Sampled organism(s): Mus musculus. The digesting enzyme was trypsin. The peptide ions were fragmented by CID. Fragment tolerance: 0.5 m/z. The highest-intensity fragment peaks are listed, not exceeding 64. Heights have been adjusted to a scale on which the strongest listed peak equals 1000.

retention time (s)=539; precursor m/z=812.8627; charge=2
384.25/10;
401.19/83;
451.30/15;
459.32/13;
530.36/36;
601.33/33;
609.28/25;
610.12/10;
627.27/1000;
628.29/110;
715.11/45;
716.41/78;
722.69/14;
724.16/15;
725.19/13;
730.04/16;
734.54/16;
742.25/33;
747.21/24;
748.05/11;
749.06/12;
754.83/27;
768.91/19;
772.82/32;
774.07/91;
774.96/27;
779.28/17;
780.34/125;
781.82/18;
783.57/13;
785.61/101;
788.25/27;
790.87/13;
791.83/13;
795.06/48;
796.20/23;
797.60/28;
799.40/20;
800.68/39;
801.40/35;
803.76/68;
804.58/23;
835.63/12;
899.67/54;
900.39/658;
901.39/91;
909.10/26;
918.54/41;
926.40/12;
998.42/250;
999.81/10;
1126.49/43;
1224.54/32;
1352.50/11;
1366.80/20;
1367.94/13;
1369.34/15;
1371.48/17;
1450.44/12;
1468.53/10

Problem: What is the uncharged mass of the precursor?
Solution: 1623.711 Da [(m/z − 1.00728) × 2].

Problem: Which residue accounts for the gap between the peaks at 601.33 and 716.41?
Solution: The spacing comes out at 115.08. That corresponds to aspartate (D), residue mass 115.03.

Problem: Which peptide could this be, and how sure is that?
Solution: [TMTpro]-PGAADS[Phospho]DPEPER
Estimated confidence: firm, 99%
Other candidates: none found

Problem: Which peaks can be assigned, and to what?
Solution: y5 at 627.27, b7-H3PO4 at 900.39, b7 at 998.42, y5 isotope at 628.29, b6-H3PO4 at 785.61, b7-H3PO4 isotope at 901.39, y3 at 401.19, b5 at 716.41, parent-H2O 2+ at 803.76, b9-H3PO4 at 1126.49, b3 at 530.36, b4 at 601.33, y6 at 742.25, b9 at 1224.54, y5-H2O at 609.28, y8-H3PO4 at 926.40, y5-H2O isotope at 610.12

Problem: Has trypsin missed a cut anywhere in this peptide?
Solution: None.

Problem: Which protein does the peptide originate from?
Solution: T-box transcription factor TBX2 (Tbx2, Q60707), residues 355 to 366.

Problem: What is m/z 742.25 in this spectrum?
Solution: m/z 742.25, ion y6, the last 6 residues (DPEPER), charge 1+.